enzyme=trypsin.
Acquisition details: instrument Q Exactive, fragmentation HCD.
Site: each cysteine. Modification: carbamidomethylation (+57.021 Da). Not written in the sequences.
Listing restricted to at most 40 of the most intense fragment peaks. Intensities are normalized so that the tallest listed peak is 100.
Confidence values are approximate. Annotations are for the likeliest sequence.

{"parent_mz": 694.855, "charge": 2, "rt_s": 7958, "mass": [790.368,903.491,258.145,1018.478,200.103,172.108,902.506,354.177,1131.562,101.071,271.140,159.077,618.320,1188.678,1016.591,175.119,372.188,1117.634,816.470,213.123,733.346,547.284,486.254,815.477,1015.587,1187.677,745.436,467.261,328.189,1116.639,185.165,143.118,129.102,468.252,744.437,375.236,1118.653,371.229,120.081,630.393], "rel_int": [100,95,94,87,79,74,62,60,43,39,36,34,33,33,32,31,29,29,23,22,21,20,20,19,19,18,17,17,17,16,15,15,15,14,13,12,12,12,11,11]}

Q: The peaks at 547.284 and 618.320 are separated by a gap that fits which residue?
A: The spacing of 71.036 matches alanine (A), whose residue mass is 71.037.

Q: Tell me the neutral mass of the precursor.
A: Neutral mass = 2 × (m/z − 1.00728) = 1387.695 Da.

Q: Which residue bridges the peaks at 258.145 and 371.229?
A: Between the peaks lies a gap of 113.084, matching leucine or isoleucine (L/I), for which the residue mass is 113.084.

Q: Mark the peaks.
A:
y1 +R	175.119
y3 +VT	375.236
y5 +GD	547.284
y6 +A	618.320
y7 +D	733.346
y8 +G	790.368
y10 +DL	1018.478
y11 +I	1131.562
b2 +SA	159.077
b3 +V	258.145
b4 +I	371.229
b5 +D	486.254
int(VID)	328.189

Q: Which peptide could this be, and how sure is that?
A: SAVIDLGDAGDVTR
Estimated confidence: almost certain, 99%